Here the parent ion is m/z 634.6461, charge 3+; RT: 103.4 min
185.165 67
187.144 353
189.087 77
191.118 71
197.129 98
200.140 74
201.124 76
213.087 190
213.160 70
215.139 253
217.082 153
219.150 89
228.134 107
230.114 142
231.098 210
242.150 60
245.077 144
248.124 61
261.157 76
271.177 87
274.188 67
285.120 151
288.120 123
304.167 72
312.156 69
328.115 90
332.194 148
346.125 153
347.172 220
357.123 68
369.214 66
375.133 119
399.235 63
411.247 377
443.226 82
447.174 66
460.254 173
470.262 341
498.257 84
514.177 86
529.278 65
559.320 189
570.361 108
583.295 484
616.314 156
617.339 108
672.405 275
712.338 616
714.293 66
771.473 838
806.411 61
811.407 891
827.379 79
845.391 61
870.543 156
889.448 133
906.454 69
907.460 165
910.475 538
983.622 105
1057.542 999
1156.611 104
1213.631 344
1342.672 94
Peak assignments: 1057.542: y9; 811.407: y7; 712.338: y6; 910.475: y8; 583.295: y5; 411.247: y3; 187.144: a2; 1213.631: y11; 215.139: b2; 231.098: int. ET; 213.087: int. ET-18; 217.082: int. TD; 346.125: int. TDE; 245.077: int. DE; 288.120: int. TEG; 1156.611: y10; 197.129: b2-18; 1342.672: y12; 328.115: int. TDE-18; 827.379: b8-18; 189.087: int. TD-28; 304.167: int. GVF; 312.156: b3-18; 274.188: y2; 447.174: int. TDET; 529.278: y9^2; 845.391: b8
Match: LTDETEGVFVVEGDHVR
Probability: 0.99
Mods: none; Monoisotopic mass: 1900.9167 Da; Precursor mass error: -0.1 ppm; Intensity explained: 57%; Backbone bonds with an ion: 11 of 16; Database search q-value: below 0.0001; Measured neutral mass: 1900.916 Da; Residues whose order the peaks leave open: L1-T2, D3-T5, G13-D14, V16-R17

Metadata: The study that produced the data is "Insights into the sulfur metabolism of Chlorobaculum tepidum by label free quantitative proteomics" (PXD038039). Sampled organism(s): Chlorobaculum tepidum TLS. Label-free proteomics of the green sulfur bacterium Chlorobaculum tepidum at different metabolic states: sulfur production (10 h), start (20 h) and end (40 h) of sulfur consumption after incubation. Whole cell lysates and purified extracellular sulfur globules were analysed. The sample: material: whole cell lysate; time: 20 hours post incubation. Enzyme used for proteolysis: trypsin. Fragmentation | HCD.